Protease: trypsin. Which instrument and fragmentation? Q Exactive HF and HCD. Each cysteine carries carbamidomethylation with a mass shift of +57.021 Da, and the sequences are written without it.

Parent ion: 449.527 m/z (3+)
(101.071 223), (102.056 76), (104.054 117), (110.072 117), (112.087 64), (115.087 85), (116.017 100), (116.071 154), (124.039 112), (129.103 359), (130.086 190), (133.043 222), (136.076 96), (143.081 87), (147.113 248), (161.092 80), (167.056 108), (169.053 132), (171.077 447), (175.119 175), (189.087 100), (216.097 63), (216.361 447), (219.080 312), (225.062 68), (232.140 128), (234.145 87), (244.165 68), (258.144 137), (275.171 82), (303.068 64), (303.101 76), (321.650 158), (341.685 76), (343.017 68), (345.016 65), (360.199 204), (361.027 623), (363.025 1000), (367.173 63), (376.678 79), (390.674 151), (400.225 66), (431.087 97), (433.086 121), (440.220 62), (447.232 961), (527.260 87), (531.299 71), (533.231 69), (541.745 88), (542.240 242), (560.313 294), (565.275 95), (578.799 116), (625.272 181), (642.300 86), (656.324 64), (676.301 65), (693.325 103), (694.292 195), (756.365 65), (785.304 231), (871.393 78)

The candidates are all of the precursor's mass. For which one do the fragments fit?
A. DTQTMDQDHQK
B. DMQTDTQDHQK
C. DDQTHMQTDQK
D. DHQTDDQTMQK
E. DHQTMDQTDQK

Answer B: DMQTDTQDHQK.

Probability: 99%
Identified fragments:
y1-H2O	129.103
a2	219.080
y1	147.113
y9-NH3++	542.240
imm. Q	101.071
y1-NH3	130.086
y2-NH3	258.144
imm. H	110.072
imm. M	104.054
y9-H2O++	541.745
y4	527.260
y2	275.171
y7	871.393
y6	756.365